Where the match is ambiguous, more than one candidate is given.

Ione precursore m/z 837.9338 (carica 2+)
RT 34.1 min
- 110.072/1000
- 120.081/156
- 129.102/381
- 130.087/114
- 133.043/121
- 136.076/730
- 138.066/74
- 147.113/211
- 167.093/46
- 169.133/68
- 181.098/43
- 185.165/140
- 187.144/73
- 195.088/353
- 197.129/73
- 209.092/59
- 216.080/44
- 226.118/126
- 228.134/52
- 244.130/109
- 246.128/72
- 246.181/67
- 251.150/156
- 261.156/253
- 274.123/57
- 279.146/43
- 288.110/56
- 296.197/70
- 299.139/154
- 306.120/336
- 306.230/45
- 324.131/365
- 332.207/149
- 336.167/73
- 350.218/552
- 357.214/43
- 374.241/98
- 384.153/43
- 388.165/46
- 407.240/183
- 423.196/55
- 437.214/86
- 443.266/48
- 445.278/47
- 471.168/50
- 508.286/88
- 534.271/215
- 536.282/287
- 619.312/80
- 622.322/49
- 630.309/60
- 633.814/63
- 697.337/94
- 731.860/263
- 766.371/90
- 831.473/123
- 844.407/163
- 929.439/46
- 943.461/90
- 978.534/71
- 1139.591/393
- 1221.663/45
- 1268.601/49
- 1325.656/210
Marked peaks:
mz,ion
110.072,imm(H)
120.081,imm(F)
129.102,y1-H2O
130.087,y1-NH3
133.043,imm(C(cam))
136.076,imm(Y)
147.113,y1
167.093,internal HG-CO
169.133,internal PV-CO
185.165,a2
195.088,internal HG
197.129,internal PV
228.134,internal LN
244.130,y2-NH3
246.128,internal C(+57.02)L-CO
251.150,internal LH
261.156,y2
274.123,internal C(+57.02)L
296.197,internal PVV
306.120,internal HGE-H2O
324.131,internal HGE
332.207,b3-H2O
350.218,b3
357.214,y3-NH3
374.241,y3
388.165,internal C(+57.02)LN
407.240,b4
437.214,internal LHGE
443.266,internal PVVF
471.168,internal FYC(+57.02)
508.286,a5
534.271,y4
536.282,b5
697.337,y5
731.860,y12^2
831.473,b8
844.407,y6
978.534,b9
1139.591,y9
1325.656,y11
Leading candidate: VLHGEPVVFYC(+57.02)LNK (prob. 0.99)
PTMs: carbamidomethylation on C11
Calculated monoisotopic mass: 1673.8599 Da
Share of listed intensity explained: 84%
Cleavages seen: 10 of 13
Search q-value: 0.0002
Source protein: Beta-2-glycoprotein 1 (LOC106585643, A0A1S3PIP9)
Neutral mass: 1673.853 Da
Residues the ladder does not order: V1-L2, P6-V8

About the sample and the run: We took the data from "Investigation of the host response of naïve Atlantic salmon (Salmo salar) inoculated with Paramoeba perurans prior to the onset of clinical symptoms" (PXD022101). Species of origin: Salmo salar. Experimental condition: material: blood serum. Cleaved with trypsin. Instrument = Q Exactive; fragmentation = HCD.